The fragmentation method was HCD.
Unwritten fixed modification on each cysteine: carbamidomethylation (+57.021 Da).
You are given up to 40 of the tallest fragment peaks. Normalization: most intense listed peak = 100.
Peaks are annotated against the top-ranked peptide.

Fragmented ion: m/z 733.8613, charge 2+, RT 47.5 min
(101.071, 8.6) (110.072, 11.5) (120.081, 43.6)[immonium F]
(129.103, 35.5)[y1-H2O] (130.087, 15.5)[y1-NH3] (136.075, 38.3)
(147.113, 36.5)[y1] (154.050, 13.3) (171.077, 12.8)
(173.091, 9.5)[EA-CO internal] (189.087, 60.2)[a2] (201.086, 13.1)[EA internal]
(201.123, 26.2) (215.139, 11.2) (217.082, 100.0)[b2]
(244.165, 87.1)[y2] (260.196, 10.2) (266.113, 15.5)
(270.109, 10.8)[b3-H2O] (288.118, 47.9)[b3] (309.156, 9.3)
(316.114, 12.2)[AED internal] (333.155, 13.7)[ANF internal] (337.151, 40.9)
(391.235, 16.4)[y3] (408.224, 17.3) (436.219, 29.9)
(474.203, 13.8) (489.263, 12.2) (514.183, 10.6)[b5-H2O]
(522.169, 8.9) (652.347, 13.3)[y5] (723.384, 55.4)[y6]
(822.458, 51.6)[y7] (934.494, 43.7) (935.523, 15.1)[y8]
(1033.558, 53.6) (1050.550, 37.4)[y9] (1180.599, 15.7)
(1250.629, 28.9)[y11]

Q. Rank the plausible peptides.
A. SEAEDLVANFFPK 99%

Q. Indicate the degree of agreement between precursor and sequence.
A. Against the calculated m/z of 733.8617, the error is -0.6 ppm.

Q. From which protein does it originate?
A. Proteasome activator complex subunit 3 (PSME3, P61289), residues 24 to 36.